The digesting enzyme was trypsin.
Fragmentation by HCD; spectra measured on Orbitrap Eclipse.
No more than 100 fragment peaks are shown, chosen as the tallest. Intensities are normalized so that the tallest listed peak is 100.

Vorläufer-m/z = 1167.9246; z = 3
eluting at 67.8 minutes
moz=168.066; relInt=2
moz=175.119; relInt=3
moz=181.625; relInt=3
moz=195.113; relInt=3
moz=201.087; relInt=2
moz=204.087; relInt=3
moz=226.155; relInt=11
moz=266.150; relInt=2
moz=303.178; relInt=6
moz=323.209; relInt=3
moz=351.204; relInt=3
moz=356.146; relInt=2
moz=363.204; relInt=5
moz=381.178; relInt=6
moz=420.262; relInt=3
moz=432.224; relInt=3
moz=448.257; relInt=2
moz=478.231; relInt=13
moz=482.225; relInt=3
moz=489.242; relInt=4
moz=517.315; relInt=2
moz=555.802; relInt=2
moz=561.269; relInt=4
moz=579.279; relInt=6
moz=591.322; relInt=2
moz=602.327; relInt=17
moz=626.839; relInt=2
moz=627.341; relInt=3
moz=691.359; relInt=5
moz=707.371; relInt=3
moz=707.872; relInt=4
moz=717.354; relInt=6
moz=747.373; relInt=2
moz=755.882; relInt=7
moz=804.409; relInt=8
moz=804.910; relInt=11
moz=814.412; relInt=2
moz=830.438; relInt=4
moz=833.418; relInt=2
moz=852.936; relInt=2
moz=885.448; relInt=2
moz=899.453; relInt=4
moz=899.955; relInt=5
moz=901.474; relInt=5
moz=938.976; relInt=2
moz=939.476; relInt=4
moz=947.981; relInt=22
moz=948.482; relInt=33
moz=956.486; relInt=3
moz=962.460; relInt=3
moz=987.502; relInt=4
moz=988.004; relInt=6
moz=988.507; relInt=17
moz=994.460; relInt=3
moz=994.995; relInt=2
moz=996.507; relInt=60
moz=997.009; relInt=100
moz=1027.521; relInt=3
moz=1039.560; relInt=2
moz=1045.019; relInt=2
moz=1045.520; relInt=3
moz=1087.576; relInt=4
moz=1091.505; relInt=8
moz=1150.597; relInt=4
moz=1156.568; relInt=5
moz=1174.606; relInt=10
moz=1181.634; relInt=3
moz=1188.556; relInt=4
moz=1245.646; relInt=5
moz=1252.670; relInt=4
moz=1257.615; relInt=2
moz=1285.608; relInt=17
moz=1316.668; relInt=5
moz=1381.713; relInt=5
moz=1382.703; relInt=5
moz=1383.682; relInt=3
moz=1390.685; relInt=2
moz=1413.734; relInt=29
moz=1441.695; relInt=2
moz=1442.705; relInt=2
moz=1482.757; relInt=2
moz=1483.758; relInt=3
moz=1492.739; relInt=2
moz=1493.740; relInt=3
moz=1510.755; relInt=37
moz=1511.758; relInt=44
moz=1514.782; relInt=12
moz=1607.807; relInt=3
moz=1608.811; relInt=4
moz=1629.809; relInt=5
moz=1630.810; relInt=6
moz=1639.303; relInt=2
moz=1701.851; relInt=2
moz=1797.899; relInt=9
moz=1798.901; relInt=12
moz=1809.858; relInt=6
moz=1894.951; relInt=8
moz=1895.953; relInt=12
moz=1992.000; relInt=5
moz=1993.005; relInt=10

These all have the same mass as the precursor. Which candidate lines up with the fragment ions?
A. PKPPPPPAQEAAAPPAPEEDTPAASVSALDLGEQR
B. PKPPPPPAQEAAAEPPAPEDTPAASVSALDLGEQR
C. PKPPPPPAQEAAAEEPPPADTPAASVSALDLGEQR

C; PKPPPPPAQEAAAEEPPPADTPAASVSALDLGEQR.

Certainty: high, 99%
Marked peaks:
y1+ 175.119
y2+ 303.178
y3+ 432.224
y4+ 489.242
y5+ 602.327
y6+ 717.354
y7+ 830.438
y8+ 901.474
y9+ 988.507
y10+ 1087.576
y11+ 1174.606
y12+ 1245.646
y14+ 1413.734
y14++ 707.371
y15+ 1514.782
y16+ 1629.809
y18+ 1797.899
y18++ 899.453
y19+ 1894.951
y19++ 947.981
y20+ 1992.000
y20++ 996.507
b2+ 226.155
b3+ 323.209
b4+ 420.262
b5+ 517.315
b10+ 1039.560
b11++ 555.802
b12+ 1181.634
b12++ 591.322
b13+ 1252.670
b13++ 626.839
b14+ 1381.713
b14++ 691.359
b15+ 1510.755
b15++ 755.882
b16+ 1607.807
b16++ 804.409
b17++ 852.936
b21++ 1045.019
y19-H2O++ 938.976
y20-H2O++ 987.502
b15-H2O+ 1492.739
b15-NH3+ 1493.740
b15-NH3++ 747.373
a15+ 1482.757
int. PP 195.113
int. EA 201.087
int. PPA 266.150
int. EEP 356.146
int. PPPA 363.204
int. PPAD 381.178
int. PPPAD 478.231
int. PPADT 482.225
int. PPPADT 579.279
b13++ M+1 627.341
y14++ M+1 707.872
b16++ M+1 804.910
y18++ M+1 899.955
y19-H2O++ M+1 939.476
y19++ M+1 948.482
y20-H2O++ M+1 988.004
y20++ M+1 997.009
b21++ M+1 1045.520
a15+ M+1 1483.758
b15+ M+1 1511.758
b16+ M+1 1608.811
y16+ M+1 1630.810
y18+ M+1 1798.901
y19+ M+1 1895.953
y20+ M+1 1993.005